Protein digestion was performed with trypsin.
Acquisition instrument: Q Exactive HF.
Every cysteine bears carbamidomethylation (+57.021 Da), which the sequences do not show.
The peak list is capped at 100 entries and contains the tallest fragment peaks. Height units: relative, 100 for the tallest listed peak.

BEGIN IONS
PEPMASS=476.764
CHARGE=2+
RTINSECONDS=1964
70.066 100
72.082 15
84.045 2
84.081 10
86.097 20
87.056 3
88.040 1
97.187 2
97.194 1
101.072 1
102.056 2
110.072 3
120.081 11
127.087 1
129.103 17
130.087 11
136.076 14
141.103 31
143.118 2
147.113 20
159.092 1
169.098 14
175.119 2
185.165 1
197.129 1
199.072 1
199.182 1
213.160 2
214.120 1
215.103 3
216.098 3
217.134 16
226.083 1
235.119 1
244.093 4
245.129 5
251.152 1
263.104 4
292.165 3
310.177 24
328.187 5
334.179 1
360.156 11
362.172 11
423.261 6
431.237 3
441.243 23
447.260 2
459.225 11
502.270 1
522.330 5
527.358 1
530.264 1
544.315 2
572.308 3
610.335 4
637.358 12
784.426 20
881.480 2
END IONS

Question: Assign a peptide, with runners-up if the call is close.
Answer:
1. APFDVLYK (almost certain)

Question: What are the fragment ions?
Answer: imm. P at 70.066, imm. V at 72.082, imm. K-NH3 at 84.081, imm. L/I at 86.097, imm. D at 88.040, imm. F at 120.081, y1-H2O at 129.103, y1-NH3 at 130.087, imm. Y at 136.076, a2 at 141.103, y1 at 147.113, b2 at 169.098, int(VL-CO) at 185.165, int(VL) at 213.160, int(DV) at 215.103, int(PF-CO) at 217.134, int(PF) at 245.129, int(FD) at 263.104, y2-H2O at 292.165, y2 at 310.177, int(DVL) at 328.187, int(PFD) at 360.156, int(FDV) at 362.172, y3 at 423.261, y7++ at 441.243, int(PFDV) at 459.225, a5 at 502.270, y4 at 522.330, b5 at 530.264, int(PFDVL) at 572.308, y5 at 637.358, y6 at 784.426, y7 at 881.480

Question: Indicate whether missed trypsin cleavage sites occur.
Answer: No missed cleavages.